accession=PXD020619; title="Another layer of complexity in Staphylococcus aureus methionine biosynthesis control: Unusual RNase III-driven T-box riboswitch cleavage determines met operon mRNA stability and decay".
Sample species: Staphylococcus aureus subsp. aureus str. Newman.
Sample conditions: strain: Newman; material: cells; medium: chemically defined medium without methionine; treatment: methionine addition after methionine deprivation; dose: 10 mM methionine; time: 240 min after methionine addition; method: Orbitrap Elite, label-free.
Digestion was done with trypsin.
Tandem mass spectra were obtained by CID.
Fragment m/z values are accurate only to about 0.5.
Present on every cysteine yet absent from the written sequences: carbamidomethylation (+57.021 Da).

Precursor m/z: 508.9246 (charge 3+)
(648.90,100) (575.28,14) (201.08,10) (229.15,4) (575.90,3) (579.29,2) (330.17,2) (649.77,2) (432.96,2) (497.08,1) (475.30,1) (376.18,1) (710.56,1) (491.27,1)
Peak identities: 575.28 = y10 2+, 648.90 = y11 2+, 229.15 = b2, 201.08 = a2
Top hit: DLFEAIEKGDYPK
Probability correct: 90%
Modifications: none; Chemical formula: C70H105N15O23; Monoisotopic mass: 1523.7508 Da; Precursor mass error: +0.8 ppm; Cleavages seen: 2 of 12; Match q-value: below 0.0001; Stretches of unproven order: D1-L2, E4-K13